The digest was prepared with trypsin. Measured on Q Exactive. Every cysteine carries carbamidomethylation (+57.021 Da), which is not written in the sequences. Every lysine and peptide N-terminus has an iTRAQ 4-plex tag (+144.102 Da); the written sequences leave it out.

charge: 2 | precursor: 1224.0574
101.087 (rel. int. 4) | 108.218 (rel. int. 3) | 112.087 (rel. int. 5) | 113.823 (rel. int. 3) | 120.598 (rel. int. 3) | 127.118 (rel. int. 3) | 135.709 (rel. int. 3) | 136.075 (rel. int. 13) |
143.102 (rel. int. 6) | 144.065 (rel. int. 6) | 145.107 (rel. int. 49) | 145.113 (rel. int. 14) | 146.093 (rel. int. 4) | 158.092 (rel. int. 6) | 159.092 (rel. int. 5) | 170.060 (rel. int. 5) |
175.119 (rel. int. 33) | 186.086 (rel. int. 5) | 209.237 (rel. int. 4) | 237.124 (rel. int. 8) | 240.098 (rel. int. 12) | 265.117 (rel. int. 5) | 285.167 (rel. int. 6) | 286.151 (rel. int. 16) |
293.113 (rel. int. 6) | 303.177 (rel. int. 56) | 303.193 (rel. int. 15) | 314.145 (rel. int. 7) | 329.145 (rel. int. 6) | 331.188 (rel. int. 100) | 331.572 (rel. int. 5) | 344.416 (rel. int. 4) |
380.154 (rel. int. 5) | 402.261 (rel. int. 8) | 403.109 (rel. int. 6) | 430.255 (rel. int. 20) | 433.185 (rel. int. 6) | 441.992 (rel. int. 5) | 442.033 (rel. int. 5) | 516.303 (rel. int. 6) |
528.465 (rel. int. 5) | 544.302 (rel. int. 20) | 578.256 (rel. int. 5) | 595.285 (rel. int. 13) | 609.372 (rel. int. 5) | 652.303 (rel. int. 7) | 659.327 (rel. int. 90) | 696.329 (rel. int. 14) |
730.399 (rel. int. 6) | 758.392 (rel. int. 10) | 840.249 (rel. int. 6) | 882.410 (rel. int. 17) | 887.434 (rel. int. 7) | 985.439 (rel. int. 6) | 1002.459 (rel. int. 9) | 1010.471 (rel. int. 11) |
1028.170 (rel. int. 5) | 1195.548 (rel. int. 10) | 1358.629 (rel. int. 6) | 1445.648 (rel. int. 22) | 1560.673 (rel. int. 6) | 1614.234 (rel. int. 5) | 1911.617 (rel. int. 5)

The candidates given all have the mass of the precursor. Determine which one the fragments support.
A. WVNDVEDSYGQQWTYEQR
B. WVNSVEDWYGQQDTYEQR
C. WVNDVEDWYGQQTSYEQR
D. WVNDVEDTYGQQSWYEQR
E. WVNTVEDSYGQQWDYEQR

Selected: A, WVNDVEDSYGQQWTYEQR.

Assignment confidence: 0.99
Peak assignments: 112.087 is imm. R-17, 136.075 is imm. Y, 158.092 is y1-17, 159.092 is imm. W, 175.119 is y1, 186.086 is internal GQ, 237.124 is internal TY-28, 265.117 is internal TY, 285.167 is y2-18, 286.151 is y2-17, 293.113 is internal YE, 303.177 is y2, 303.193 is a1, 314.145 is internal GQQ, 329.145 is internal VND, 331.188 is b1, 402.261 is a2, 430.255 is b2, 516.303 is a3, 544.302 is b3, 578.256 is y4-17, 595.285 is y4, 659.327 is b4, 696.329 is y5, 730.399 is a5, 758.392 is b5, 882.410 is y6, 887.434 is b6, 985.439 is b7-17, 1002.459 is b7, 1010.471 is y7, 1195.548 is y9, 1358.629 is y10, 1445.648 is y11, 1560.673 is y12